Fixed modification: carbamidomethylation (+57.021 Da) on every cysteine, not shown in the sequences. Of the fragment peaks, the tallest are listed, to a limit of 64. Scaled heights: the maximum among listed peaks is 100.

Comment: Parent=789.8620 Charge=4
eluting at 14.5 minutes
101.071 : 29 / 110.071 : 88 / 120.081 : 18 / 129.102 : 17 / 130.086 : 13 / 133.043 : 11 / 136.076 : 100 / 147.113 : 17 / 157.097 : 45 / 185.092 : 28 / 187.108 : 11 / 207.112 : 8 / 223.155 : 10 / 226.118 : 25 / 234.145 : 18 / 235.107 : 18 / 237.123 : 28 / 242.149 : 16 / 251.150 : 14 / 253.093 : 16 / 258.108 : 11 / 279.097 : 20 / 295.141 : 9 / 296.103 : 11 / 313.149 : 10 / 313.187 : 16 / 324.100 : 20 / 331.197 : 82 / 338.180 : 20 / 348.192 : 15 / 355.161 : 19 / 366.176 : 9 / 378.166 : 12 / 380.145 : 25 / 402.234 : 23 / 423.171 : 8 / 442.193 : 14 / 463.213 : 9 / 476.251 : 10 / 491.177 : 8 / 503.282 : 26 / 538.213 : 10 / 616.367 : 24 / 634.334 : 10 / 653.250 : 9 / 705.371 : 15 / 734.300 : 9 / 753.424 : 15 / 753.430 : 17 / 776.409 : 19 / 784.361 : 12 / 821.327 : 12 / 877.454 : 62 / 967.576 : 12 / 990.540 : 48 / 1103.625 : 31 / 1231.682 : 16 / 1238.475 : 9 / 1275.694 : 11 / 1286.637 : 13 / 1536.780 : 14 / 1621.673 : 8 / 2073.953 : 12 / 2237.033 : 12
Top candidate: SPQETYDVYCYVDHLDGDVFHITAPSK
Conf.: confident, 99%
Calculated monoisotopic mass: 3155.4182 Da
Intensity explained: 66%
Measured neutral mass: 3155.419 Da
Identified fragments: 101.071 (Imm-Q), 110.071 (Imm-H), 120.081 (Imm-F), 129.102 (y1-H2O), 130.086 (y1-NH3), 133.043 (Imm-C(cam)), 136.076 (Imm-Y), 147.113 (y1), 157.097 (a2), 185.092 (b2), 223.155 (internal HL-CO), 226.118 (internal PQ), 234.145 (y2), 251.150 (internal HL), 253.093 (internal DH), 258.108 (internal QE), 279.097 (internal YD), 295.141 (b3-H2O), 313.149 (b3), 313.187 (y3-H2O), 324.100 (internal YC), 331.197 (y3), 355.161 (internal PQE), 366.176 (internal DHL), 378.166 (internal YDV), 380.145 (internal TYD), 402.234 (y4), 423.171 (internal VYC), 442.193 (b4), 503.282 (y5), 616.367 (y6), 734.300 (internal PQETYD), 753.424 (y7), 821.327 (b7), 1286.637 (y12), 1536.780 (y14), 2073.953 (y18), 2237.033 (y19)

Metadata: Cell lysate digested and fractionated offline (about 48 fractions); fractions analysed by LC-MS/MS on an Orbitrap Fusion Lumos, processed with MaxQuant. The digest was prepared with trypsin. MS used: Orbitrap Fusion Lumos.